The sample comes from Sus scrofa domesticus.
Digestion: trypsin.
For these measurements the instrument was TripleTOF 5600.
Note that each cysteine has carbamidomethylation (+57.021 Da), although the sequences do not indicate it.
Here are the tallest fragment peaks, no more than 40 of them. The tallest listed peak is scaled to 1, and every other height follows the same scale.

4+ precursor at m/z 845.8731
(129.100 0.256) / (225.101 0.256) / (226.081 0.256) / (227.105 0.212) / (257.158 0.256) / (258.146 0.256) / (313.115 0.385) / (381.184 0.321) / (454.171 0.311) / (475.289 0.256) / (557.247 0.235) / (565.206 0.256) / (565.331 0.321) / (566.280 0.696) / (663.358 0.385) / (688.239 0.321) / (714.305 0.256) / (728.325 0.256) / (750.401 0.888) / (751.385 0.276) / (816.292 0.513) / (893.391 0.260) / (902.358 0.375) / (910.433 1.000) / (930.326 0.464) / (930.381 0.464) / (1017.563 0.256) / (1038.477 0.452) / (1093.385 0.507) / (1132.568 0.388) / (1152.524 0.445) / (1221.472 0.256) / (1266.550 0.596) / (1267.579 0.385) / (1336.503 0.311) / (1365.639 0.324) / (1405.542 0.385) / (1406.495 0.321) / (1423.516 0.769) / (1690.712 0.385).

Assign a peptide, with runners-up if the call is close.
1) SHDGGM(+15.99)SQNYQDSPGPEVIVNNQCSTSSLQK (confidence 0.99)

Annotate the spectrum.
y8 at 910.43, y7 at 750.40, b13 at 1423.52, y11 at 1266.55, b8 at 816.29, b10 at 1093.39, b9 at 930.33, y9 at 1038.48, y10 at 1152.52, y6 at 663.36, b17²⁺ at 902.36, y12 at 1365.64, b13-NH3 at 1406.50, b7 at 688.24, b5 at 454.17, b12 at 1336.50, y8-NH3 at 893.39, b2 at 225.10, y2-H2O at 257.16, y2-NH3 at 258.15, y4 at 475.29, b11 at 1221.47